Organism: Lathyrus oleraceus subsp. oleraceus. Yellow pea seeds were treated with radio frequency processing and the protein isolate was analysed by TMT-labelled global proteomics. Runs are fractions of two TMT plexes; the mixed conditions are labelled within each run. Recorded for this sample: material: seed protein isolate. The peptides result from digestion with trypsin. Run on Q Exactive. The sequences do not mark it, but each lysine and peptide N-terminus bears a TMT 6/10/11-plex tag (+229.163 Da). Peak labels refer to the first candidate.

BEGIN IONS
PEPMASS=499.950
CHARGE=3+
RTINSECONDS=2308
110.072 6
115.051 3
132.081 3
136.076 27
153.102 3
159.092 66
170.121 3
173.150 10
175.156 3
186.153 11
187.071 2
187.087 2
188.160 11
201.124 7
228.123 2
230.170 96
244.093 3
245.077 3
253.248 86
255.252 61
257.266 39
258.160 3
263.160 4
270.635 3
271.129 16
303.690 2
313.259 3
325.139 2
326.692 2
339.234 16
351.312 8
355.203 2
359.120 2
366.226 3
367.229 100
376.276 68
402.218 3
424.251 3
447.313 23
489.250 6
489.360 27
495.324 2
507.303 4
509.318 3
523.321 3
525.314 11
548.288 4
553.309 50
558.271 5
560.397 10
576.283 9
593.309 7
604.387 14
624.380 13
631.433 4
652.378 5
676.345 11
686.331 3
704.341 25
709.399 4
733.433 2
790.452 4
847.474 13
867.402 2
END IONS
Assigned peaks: y1 +K = 376.276, y2 +A = 447.313, y3 +I = 560.397, y4 +A = 631.433, b2 +N[Deamidated]G = 402.218, b3 +S = 489.250, b4 +S = 576.283, b5 +Q = 704.341, b6 +Y = 867.402, b4-H2O = 558.271, b5-H2O = 686.331, a4 = 548.288, a5 = 676.345, Imm-Y = 136.076, whole tag = 230.170
Hits: {"N[Deamidated]GSSQYAIAK": "highly likely"}
PTMs: deamidation on N1
Chemical formula: C60[13C]8H110N14[15N]2O21
Calculated mass: 1496.8241 Da
Explained intensity: 31%
Backbone bonds with an ion: 8 of 9
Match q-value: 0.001
Precursor neutral mass: 1496.828 Da
Order taken from the database: N1-G2